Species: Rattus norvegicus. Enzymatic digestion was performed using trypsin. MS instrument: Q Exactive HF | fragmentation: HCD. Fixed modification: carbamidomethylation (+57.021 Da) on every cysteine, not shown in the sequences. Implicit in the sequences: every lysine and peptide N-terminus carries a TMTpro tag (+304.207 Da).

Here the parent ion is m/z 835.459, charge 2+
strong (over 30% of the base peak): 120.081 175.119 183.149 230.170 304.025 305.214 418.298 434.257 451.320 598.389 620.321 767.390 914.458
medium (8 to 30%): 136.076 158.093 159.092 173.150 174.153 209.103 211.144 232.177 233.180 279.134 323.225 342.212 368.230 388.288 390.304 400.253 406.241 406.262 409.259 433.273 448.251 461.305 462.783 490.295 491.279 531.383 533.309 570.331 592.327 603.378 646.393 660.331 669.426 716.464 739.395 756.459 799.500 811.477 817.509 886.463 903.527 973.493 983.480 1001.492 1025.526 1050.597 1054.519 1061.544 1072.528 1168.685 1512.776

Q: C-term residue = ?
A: It is lysine (K).

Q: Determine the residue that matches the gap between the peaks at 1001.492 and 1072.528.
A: Between the peaks lies a gap of 71.036, matching alanine (A), for which the residue mass is 71.037.

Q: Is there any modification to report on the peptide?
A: Negative.

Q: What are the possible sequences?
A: EGEFFSAFK
Confidence in the match: 0.99

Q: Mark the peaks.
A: 451.320 -> y1, 598.389 -> y2, 669.426 -> y3, 756.459 -> y4, 903.527 -> y5, 1050.597 -> y6, 434.257 -> b1, 491.279 -> b2, 620.321 -> b3, 767.390 -> b4, 914.458 -> b5, 1001.492 -> b6, 1072.528 -> b7, 983.480 -> b6-H2O, 1054.519 -> b7-H2O, 406.262 -> a1, 592.327 -> a3, 739.395 -> a4, 886.463 -> a5, 973.493 -> a6, 120.081 -> immonium F, 305.214 -> tag ion

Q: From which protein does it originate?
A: Xanthine dehydrogenase/oxidase (Xdh, P22985), residues 413 to 421.

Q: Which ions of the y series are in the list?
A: y1, y2, y3, y4, y5 and y6.